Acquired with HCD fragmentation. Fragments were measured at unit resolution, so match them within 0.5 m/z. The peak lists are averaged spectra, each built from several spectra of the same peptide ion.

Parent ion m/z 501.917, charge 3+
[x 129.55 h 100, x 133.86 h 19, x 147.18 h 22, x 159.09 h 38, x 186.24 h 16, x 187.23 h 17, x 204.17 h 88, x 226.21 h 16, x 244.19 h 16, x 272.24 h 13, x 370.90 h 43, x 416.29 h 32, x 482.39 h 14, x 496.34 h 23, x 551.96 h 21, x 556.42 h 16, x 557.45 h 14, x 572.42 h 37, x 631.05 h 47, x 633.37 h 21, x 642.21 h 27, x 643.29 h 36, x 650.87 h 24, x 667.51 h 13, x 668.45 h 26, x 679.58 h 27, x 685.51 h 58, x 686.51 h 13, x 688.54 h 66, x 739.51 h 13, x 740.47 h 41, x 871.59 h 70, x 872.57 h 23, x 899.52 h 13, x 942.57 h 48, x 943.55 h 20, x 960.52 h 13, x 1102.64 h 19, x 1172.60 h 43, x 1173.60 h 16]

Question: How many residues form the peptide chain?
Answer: 13 amino acid residues.

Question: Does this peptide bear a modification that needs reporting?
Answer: Yes, the peptide carries carbamidomethylation on C5.

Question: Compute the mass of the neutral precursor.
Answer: Computed: 1502.729 Da. Method: (m/z − 1.00728) × 3.

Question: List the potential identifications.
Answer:
* KDGTC[Carbamidomethyl]AWLRPDGK (near certain, 99%)

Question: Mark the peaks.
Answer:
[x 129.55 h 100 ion none, x 133.86 h 19 ion none, x 147.18 h 22 ion y(1), x 159.09 h 38 ion W immonium, x 186.24 h 16 ion y(2)-H2O, x 187.23 h 17 ion y(2)-NH3, x 204.17 h 88 ion y(2), x 226.21 h 16 ion b(2)-H2O, x 244.19 h 16 ion b(2), x 272.24 h 13 ion none, x 370.90 h 43 ion none, x 416.29 h 32 ion y(4), x 482.39 h 14 ion none, x 496.34 h 23 ion parent-H2O^3+, x 551.96 h 21 ion y(9)^2+, x 556.42 h 16 ion none, x 557.45 h 14 ion none, x 572.42 h 37 ion y(5), x 631.05 h 47 ion y(11)^2+, x 633.37 h 21 ion b(6), x 642.21 h 27 ion none, x 643.29 h 36 ion none, x 650.87 h 24 ion b(11)^2+, x 667.51 h 13 ion y(6)-H2O, x 668.45 h 26 ion y(6)-NH3, x 679.58 h 27 ion b(12)^2+ or y(12)-H2O^2+, x 685.51 h 58 ion y(6), x 686.51 h 13 ion y(6) isotope, x 688.54 h 66 ion y(12)^2+, x 739.51 h 13 ion none, x 740.47 h 41 ion none, x 871.59 h 70 ion y(7), x 872.57 h 23 ion y(7) isotope, x 899.52 h 13 ion none, x 942.57 h 48 ion y(8), x 943.55 h 20 ion y(8) isotope, x 960.52 h 13 ion none, x 1102.64 h 19 ion y(9), x 1172.60 h 43 ion none, x 1173.60 h 16 ion none]

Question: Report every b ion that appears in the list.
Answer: b2, b6 and b11.

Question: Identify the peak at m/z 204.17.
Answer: Identity of m/z 204.17: y(2) - the last 2 residues (GK), charge 1+.